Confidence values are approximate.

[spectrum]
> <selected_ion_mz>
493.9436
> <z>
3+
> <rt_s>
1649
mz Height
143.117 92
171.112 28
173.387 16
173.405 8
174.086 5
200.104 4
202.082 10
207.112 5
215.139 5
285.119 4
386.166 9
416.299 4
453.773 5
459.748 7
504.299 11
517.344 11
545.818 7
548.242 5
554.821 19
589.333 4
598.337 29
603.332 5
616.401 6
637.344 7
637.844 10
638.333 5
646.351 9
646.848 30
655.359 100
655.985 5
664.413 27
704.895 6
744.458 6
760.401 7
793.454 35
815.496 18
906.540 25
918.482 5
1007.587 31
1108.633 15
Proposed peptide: AVNSTTLEFTLRK (confidence 99%)
Precursor error: -0.2 ppm | Bond coverage: 10 of 12 | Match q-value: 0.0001 | Precursor neutral mass: 1478.809 Da | Order not shown by the fragments: L11-K13
Peak assignments:
a(2): 143.117
b(2): 171.112
internal-NS-CO: 174.086
internal-NS: 202.082
internal-TL: 215.139
y(3): 416.299
y(7)^2+: 453.773
y(8)^2+: 504.299
y(4): 517.344
y(9)-H2O^2+: 545.818
y(9)^2+: 554.821
y(10)-H2O^2+: 589.333
y(10)^2+: 598.337
y(11)-H2O^2+: 646.351
y(11)-NH3^2+: 646.848
y(11)^2+: 655.359
y(5): 664.413
y(12)^2+: 704.895
y(6): 793.454
y(7): 906.540
y(8): 1007.587
y(9): 1108.633

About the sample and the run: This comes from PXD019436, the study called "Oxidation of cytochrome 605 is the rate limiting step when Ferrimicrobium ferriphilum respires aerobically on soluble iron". In terms of species, the sample is from Ferrimicrobium acidiphilum DSM 19497. Experimental condition: run type: fraction series; strain: DSM 19497; material: cells; fraction: basic reverse phase fraction 11. The enzyme used for digestion was trypsin. Peptides were fragmented with HCD and the spectra were recorded on Orbitrap Fusion.